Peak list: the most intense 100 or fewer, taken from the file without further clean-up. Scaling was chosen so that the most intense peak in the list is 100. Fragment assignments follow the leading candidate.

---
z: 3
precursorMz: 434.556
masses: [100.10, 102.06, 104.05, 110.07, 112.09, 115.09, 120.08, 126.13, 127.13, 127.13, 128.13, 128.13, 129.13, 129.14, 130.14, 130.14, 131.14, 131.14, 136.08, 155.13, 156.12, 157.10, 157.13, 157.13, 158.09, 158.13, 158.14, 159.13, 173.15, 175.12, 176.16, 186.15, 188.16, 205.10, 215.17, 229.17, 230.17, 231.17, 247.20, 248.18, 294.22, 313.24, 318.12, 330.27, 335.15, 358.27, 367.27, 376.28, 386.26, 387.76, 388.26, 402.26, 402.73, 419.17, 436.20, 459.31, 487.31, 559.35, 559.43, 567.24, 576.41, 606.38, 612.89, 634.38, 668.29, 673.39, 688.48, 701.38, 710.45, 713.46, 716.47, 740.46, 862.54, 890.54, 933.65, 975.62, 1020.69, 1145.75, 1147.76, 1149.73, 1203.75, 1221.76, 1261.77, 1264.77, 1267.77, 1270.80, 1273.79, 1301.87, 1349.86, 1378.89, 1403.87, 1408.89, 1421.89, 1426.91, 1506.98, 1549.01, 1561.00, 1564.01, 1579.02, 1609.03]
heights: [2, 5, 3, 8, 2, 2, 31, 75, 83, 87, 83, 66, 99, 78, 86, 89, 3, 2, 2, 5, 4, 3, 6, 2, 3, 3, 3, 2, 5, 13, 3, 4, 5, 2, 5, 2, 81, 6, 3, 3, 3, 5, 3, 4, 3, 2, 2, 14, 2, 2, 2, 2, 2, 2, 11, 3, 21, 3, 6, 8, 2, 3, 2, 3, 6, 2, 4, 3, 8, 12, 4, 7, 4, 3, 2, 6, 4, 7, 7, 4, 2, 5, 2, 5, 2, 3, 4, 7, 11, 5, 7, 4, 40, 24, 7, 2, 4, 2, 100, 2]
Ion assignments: 175.12: y_1; 335.15: y_2; 436.20: y_3; 567.24: y_4; 668.29: y_5; 487.31: b_2; 634.38: b_3; 158.09: y_1-NH3; 318.12: y_2-NH3; 419.17: y_3-NH3; 330.27: a_1; 459.31: a_2; 606.38: a_3; 102.06: imm E; 104.05: imm M; 112.09: imm R-NH3; 120.08: imm F; 230.17: intact tag; 126.13: reporter; 127.13: reporter; 127.13: reporter; 128.13: reporter; 128.13: reporter; 129.13: reporter; 129.14: reporter; 130.14: reporter; 130.14: reporter; 131.14: reporter; 131.14: reporter; 231.17: intact tag 13C
Candidate: K(tmt)EFTMTC(cam)R
Confidence in the match: 0.75
Alternative assignments: (tmt)-KEFTMTC(cam)R (0.20)
The fragments leave the site open.
Protein match: RISC-loading complex subunit TARBP2 (TARBP2, Q15633)
Protein positions: 190-197
Species: Homo sapiens
Neutral mass: 1300.646 Da

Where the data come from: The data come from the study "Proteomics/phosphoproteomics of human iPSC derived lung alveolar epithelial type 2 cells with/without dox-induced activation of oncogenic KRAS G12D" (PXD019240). The sample analysed here came from Homo sapiens. The sample: strain: iPSC line with NKX2-1 GFP and SFTPC tdTomato reporters; material: iPSC-derived alveolar epithelial type 2 cells; genotype: doxycycline-inducible KRAS G12D in AAVS1; extract: whole proteome; tmt mix: doxycycline vs vehicle. Digest: trypsin. Data were collected on Q Exactive HF-X. Where isotope peaks gave a fragment's charge, it was converted to its singly charged m/z.